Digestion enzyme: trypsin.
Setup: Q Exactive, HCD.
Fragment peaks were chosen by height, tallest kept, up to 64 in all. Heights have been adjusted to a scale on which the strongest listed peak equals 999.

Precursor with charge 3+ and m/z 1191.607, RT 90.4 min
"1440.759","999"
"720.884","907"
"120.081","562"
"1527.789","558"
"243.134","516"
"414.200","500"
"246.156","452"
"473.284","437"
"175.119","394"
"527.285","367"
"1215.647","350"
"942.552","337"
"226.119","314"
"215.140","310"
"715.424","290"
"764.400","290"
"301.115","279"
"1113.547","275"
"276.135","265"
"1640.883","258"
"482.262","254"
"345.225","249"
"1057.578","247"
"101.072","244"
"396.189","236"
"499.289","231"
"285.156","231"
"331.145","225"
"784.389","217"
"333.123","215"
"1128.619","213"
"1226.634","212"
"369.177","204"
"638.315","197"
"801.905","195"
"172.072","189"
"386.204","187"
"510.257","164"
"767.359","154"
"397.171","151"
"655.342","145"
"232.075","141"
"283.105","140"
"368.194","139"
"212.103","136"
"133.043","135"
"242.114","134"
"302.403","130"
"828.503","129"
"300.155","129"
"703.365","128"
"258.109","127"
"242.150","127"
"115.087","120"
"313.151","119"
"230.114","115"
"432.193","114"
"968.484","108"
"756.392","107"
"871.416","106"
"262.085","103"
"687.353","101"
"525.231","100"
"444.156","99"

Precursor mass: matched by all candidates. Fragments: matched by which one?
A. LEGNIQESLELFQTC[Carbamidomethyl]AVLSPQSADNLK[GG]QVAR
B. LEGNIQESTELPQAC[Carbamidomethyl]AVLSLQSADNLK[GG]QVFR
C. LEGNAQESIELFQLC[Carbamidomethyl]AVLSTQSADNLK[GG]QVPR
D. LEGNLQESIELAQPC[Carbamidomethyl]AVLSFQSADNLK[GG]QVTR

Best fit: A
Match counts for b and y ions: 24 for A, 8 for B, 5 for C and 11 for D.

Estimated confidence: 99%
What each peak is:
101.072	imm(Q)
120.081	imm(F)
133.043	imm(C(cam))
172.072	internal-GN
175.119	y1
212.103	internal-QT-H2O
215.140	a2
226.119	internal-PQ
230.114	internal-QT
232.075	internal-C[Carbamidomethyl]A
242.150	internal-IQ
243.134	b2
246.156	y2
258.109	internal-QE
262.085	internal-TC[Carbamidomethyl]
276.135	internal-FQ
283.105	internal-EGN-H2O
285.156	internal-GNI
300.155	b3
301.115	internal-EGN
313.151	internal-SPQ
331.145	internal-C[Carbamidomethyl]AV
333.123	internal-TC[Carbamidomethyl]A
345.225	y3
386.204	a4
396.189	b4-H2O
397.171	b4-NH3
414.200	b4
432.193	internal-TC[Carbamidomethyl]AV
473.284	y4
499.289	a5
510.257	b5-NH3
527.285	b5
638.315	b6-NH3
655.342	b6
715.424	y5
720.884	y12++
756.392	a7
764.400	y13++
767.359	b7-NH3
784.389	b7
828.503	y6
871.416	b8
942.552	y7
1057.578	y8
1113.547	b10
1128.619	y9
1215.647	y10
1226.634	b11
1440.759	y12
1527.789	y13
1640.883	y14